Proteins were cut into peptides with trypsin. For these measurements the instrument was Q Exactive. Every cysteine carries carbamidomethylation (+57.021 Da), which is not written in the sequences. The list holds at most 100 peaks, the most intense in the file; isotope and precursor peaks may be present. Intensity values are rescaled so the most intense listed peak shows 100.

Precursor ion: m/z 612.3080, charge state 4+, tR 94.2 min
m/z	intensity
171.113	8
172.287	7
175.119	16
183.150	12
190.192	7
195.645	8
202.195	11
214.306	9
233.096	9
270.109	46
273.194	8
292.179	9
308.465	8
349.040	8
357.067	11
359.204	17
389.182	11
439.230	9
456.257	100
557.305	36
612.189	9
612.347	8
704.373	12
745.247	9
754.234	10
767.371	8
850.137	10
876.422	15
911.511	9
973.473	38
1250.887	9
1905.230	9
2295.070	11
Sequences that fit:
* MEFSPIGQGSGLLGVPGDFTPPSR (90%)
PTMs: none
Mass error: +1.2 ppm
Neutral mass: 2445.203 Da
Order not shown by the fragments: M1-V15, G17-D18, P22-S23
Peak annotations: internal IG 171.113 | y1+ 175.119 | a2+ 233.096 | internal PGD 270.109 | y3+ 359.204 | y4-NH3+ 439.230 | y4+ 456.257 | y5+ 557.305 | y6+ 704.373 | y8+ 876.422 | y9+ 973.473